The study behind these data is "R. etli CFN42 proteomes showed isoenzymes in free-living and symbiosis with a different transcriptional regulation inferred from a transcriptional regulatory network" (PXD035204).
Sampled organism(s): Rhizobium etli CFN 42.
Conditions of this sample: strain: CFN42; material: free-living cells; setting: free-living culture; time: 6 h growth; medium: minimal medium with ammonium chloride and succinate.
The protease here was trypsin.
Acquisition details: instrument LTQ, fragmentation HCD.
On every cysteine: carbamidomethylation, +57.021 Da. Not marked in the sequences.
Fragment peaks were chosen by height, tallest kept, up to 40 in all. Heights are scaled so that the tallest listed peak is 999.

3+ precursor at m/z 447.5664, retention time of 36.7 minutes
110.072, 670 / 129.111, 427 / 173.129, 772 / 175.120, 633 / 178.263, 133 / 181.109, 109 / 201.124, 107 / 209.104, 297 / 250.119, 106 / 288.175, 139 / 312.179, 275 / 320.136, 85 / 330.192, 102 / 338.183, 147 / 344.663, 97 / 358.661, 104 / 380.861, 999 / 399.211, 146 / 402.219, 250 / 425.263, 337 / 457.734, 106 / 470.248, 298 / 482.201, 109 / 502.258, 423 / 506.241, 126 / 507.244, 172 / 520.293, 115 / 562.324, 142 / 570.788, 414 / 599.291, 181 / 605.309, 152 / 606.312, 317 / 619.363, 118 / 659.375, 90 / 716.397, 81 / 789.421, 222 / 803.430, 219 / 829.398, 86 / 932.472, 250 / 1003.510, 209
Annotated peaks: 175.120 (y1 +R), 312.179 (y2 +H), 425.263 (y3 +L), 562.324 (y4 +H), 659.375 (y5 +P), 330.192 (y5 2+), 716.397 (y6 +G), 803.430 (y7 +S), 402.219 (y7 2+), 932.472 (y8 +E), 1003.510 (y9 +A), 502.258 (y9 2+), 570.788 (y10 2+ +H), 380.861 (y10 3+), 201.124 (b2 +TV), 338.183 (b3 +H), 457.734 (y8-H2O 2+), 173.129 (a2), 181.109 (int. HA-CO), 209.104 (int. HA), 110.072 (imm. H)
Candidate sequences:
#1 TVHAESGPHLHR	0.99
Modified residues: none
Monoisotopic mass: 1339.6745 Da
Cleavages seen: 10 of 11
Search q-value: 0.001
From protein: Ribulose-phosphate 3-epimerase (rpe, Q2K7Y6)
Protein positions: 90-101
Cleavage: one end was not made by the enzyme
Order not fixed by the main ion series: T1-V2